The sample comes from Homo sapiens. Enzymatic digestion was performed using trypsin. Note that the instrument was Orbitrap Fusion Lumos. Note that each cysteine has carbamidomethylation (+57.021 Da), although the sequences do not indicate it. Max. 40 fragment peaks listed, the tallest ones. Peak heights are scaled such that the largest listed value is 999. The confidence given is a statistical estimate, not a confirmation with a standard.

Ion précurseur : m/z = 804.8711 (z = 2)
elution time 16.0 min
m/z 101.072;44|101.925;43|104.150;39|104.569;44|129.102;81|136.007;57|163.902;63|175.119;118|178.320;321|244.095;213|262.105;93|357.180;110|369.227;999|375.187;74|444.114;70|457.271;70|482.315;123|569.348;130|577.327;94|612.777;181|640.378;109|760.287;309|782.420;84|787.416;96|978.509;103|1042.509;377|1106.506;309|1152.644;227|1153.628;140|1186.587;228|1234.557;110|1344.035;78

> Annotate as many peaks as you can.
175.119: y1+
369.227: y3+
482.315: y4+
569.348: y5+
640.378: y6+
787.416: y7+
1106.506: y10+
1234.557: y11+
262.105: b3+
375.187: b4+
1042.509: y10-CH4SO+
244.095: b3-H2O+
357.180: b4-H2O+
101.072: imm Q

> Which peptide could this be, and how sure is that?
SSSLQGM[Oxidation]DM[Oxidation]ASLPPR [99%]

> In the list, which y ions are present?
y1, y3, y4, y5, y6, y7, y10 and y11.

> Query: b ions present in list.
b3 and b4.